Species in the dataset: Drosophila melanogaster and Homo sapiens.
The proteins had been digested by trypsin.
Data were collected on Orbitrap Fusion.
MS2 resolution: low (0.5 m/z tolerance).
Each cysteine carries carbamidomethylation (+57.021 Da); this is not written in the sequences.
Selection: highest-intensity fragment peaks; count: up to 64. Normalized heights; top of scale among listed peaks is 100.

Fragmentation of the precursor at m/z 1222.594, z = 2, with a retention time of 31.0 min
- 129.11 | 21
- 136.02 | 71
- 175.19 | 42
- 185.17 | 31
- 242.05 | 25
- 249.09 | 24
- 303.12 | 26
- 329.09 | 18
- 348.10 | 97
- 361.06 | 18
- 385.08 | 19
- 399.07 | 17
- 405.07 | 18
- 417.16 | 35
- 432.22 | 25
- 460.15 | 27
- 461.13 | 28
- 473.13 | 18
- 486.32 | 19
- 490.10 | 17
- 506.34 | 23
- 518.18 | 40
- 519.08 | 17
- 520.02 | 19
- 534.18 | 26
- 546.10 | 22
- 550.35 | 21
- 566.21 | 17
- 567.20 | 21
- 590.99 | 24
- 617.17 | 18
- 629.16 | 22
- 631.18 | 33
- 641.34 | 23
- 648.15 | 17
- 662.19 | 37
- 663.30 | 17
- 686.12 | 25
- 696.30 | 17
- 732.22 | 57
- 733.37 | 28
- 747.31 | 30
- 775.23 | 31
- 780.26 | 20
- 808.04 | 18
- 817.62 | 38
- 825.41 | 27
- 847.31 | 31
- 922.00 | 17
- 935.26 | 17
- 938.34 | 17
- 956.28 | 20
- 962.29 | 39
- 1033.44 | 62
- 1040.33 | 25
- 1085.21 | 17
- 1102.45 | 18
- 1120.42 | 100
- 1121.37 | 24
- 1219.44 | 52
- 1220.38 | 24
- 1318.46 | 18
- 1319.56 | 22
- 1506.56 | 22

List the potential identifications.
LAYIGEGAYGMVVSADDTLTNQR [0.99]

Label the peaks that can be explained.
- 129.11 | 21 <?>
- 136.02 | 71 <imm Y>
- 175.19 | 42 <y1>
- 185.17 | 31 <b2>
- 242.05 | 25 <?>
- 249.09 | 24 <?>
- 303.12 | 26 <y2>
- 329.09 | 18 <?>
- 348.10 | 97 <b3>
- 361.06 | 18 <?>
- 385.08 | 19 <?>
- 399.07 | 17 <y3-H2O>
- 405.07 | 18 <?>
- 417.16 | 35 <y3>
- 432.22 | 25 <?>
- 460.15 | 27 <?>
- 461.13 | 28 <b4>
- 473.13 | 18 <?>
- 486.32 | 19 <?>
- 490.10 | 17 <a5>
- 506.34 | 23 <?>
- 518.18 | 40 <y4 or b5>
- 519.08 | 17 <?>
- 520.02 | 19 <?>
- 534.18 | 26 <?>
- 546.10 | 22 <?>
- 550.35 | 21 <?>
- 566.21 | 17 <?>
- 567.20 | 21 <?>
- 590.99 | 24 <?>
- 617.17 | 18 <?>
- 629.16 | 22 <b6-H2O>
- 631.18 | 33 <y5>
- 641.34 | 23 <?>
- 648.15 | 17 <?>
- 662.19 | 37 <?>
- 663.30 | 17 <?>
- 686.12 | 25 <b7-H2O>
- 696.30 | 17 <?>
- 732.22 | 57 <y6>
- 733.37 | 28 <y6 M+1>
- 747.31 | 30 <a8>
- 775.23 | 31 <b8>
- 780.26 | 20 <?>
- 808.04 | 18 <?>
- 817.62 | 38 <?>
- 825.41 | 27 <?>
- 847.31 | 31 <y7>
- 922.00 | 17 <?>
- 935.26 | 17 <?>
- 938.34 | 17 <b9>
- 956.28 | 20 <?>
- 962.29 | 39 <y8>
- 1033.44 | 62 <y9>
- 1040.33 | 25 <?>
- 1085.21 | 17 <?>
- 1102.45 | 18 <y10-H2O>
- 1120.42 | 100 <y10>
- 1121.37 | 24 <y10 M+1>
- 1219.44 | 52 <y11>
- 1220.38 | 24 <y11 M+1>
- 1318.46 | 18 <y12>
- 1319.56 | 22 <?>
- 1506.56 | 22 <y14>

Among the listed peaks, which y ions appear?
y1, y2, y3, y5, y6, y7, y8, y9, y10, y11, y12 and y14.

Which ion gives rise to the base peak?
For m/z 1120.42, the assignment is y10: the last 10 residues (SADDTLTNQR), charge 1+.